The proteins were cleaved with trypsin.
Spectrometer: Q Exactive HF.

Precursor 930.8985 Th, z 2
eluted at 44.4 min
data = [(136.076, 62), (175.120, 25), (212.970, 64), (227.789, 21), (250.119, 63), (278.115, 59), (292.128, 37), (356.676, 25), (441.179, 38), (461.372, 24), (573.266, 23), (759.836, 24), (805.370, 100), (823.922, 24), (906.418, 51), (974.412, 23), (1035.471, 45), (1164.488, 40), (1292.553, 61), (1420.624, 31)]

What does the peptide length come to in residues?
The peptide has 15 residues.

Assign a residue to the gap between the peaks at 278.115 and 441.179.
Here the gap is 163.064, a match for tyrosine (Y) with its residue mass of 163.063.

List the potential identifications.
NYYQQEETPEMMAAR (confidence 0.99)

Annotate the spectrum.
175.120  y1
805.370  y7
906.418  y8
1035.471  y9
1292.553  y11
1420.624  y12
278.115  b2
441.179  b3
250.119  a2
292.128  internal YQ
136.076  immonium Y

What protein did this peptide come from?
Epidermal growth factor receptor kinase substrate 8 (EPS8, A0A3Q1M2P8), residues 293 to 307.

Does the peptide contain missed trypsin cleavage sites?
None.